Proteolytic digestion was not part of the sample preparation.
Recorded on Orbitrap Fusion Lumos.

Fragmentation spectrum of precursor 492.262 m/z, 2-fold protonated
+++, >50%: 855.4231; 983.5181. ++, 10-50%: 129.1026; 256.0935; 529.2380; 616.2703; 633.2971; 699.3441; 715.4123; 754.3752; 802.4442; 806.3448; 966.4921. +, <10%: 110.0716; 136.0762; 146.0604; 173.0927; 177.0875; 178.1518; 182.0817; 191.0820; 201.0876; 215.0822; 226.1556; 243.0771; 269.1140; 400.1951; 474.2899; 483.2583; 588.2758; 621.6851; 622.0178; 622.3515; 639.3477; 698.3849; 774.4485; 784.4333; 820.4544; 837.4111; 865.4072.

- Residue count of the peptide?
  Number of residues: 8.

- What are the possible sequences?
  1. KTRLESSY | 85%
2. KLRMWSY | 10%
The fragments do not clearly separate these candidates.

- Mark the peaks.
  136.08	imm Y
182.08	y1
269.11	y2
483.26	precursor-H2O++
698.38	b6-NH3
715.41	b6
754.38	y6
774.45	a7
784.43	b7-H2O
802.44	b7
837.41	y7-H2O
855.42	y7
983.52	precursor

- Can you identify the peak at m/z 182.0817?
  That's y1 at m/z 182.0817, in other words the last residue (Y), charge 1+.